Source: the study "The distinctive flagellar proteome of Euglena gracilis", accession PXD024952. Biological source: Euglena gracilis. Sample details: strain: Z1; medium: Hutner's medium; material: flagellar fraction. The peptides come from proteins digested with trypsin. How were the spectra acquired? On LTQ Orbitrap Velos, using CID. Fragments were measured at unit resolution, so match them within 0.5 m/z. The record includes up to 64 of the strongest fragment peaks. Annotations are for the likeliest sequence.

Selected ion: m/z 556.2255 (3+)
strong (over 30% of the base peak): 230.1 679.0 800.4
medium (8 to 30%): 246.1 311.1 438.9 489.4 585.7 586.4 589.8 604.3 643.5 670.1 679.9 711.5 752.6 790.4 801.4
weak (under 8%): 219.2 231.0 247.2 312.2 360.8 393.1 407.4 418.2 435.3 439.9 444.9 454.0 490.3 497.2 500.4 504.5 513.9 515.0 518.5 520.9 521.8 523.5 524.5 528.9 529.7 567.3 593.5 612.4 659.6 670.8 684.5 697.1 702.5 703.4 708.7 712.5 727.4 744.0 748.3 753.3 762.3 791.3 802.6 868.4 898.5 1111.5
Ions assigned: {"246.1": "y2", "418.2": "y4", "489.4": "y5", "604.3": "y6", "790.4": "y7", "528.9": "y9 2+", "585.7": "y10 2+", "643.5": "y11 2+", "679.0": "y12 2+", "752.6": "y13 2+", "311.1": "b2", "497.2": "b4", "748.3": "b6", "589.8": "b9 2+", "711.5": "b12 2+", "490.3": "y5 M+1", "791.3": "y7 M+1"}
Sequence: YM(ox)ADNHEWDAGDAR - 0.99
Modified residues: oxidation on M2
Matched intensity: 46%
Cleavages seen: 11 of 13
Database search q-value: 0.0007
Observed mass: 1665.655 Da